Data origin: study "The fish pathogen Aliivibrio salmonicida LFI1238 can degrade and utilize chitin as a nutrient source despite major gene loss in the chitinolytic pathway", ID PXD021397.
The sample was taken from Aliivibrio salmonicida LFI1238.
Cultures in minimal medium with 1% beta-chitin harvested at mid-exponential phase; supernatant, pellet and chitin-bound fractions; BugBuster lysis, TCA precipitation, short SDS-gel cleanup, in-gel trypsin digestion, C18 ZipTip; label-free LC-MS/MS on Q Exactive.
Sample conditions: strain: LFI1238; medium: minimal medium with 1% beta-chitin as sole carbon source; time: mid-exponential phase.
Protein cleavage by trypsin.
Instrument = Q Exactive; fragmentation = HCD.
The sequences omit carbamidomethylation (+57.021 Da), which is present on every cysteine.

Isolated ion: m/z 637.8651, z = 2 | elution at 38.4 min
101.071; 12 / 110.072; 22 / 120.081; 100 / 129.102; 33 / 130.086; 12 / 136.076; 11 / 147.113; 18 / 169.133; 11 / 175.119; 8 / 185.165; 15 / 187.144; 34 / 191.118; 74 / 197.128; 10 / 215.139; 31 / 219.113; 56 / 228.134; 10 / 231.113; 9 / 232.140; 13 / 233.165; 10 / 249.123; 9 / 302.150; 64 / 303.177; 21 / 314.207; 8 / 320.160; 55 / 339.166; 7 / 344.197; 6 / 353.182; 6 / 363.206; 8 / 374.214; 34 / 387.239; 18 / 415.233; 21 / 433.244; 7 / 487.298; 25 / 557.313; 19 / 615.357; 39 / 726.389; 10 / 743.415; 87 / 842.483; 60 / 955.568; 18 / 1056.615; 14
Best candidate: AFTLVQQLAARG 99%
Modifications: none
Precursor mass error: +1.1 ppm
Explained intensity: 80%
Species: Aliivibrio salmonicida
Observed mass: 1273.716 Da
Ions assigned:
101.07 imm. Q
120.08 imm. F
187.14 internal TL-CO
191.12 a2
197.13 internal TL-H2O
215.14 internal TL
219.11 b2
228.13 internal VQ
231.11 internal FT-H2O
232.14 y2
249.12 internal FT
302.15 b3-H2O
303.18 y3
314.21 internal TLV
320.16 b3
374.21 y4
415.23 b4-H2O
433.24 b4
487.30 y5
615.36 y6
726.39 y7-NH3
743.42 y7
842.48 y8
955.57 y9
1056.62 y10